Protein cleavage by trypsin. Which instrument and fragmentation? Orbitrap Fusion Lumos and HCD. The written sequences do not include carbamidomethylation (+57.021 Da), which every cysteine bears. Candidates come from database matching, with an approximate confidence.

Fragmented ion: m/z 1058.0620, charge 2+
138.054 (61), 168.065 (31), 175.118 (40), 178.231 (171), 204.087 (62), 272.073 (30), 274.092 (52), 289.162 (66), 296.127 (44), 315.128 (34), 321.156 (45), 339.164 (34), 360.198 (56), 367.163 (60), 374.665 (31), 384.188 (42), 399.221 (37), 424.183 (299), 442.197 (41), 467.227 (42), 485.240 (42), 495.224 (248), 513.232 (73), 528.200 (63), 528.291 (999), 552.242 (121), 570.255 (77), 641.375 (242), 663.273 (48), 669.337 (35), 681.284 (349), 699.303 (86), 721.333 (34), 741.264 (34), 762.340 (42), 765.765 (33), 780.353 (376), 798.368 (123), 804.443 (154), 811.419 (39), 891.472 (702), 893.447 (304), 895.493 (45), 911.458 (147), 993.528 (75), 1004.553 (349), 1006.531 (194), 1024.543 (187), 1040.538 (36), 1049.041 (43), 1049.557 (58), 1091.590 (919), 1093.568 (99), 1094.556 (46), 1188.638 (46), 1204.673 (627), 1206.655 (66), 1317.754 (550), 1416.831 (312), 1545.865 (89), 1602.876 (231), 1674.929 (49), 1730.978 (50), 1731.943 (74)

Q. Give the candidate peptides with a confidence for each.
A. EPSAGAGEVLLSISYLPAANR (99%)

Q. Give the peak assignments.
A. 175.118 = y1, 289.162 = y2, 296.127 = b3-H2O, 360.198 = y3, 367.163 = b4-H2O, 384.188 = int(PSAGA), 424.183 = b5-H2O, 442.197 = b5, 485.240 = a6, 495.224 = b6-H2O, 513.232 = b6, 528.291 = y5, 552.242 = b7-H2O, 570.255 = b7, 641.375 = y6, 681.284 = b8-H2O, 699.303 = b8, 780.353 = b9-H2O, 798.368 = b9, 804.443 = y7, 891.472 = y8, 893.447 = b10-H2O, 911.458 = b10, 993.528 = y20^2, 1004.553 = y9, 1006.531 = b11-H2O, 1024.543 = b11, 1049.041 = prec-H2O^2, 1049.557 = prec-NH3^2, 1091.590 = y10, 1093.568 = b12-H2O, 1204.673 = y11, 1206.655 = b13-H2O, 1317.754 = y12, 1416.831 = y13, 1545.865 = y14, 1602.876 = y15, 1730.978 = y17

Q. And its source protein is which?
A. Synaptotagmin-13 (Syt13, Q9EQT6), residues 283 to 303.

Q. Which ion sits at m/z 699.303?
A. For m/z 699.303, the assignment is b8: the first 8 residues (EPSAGAGE), charge 1+.

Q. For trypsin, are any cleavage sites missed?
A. There are none.

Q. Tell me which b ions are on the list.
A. b5, b6, b7, b8, b9, b10 and b11.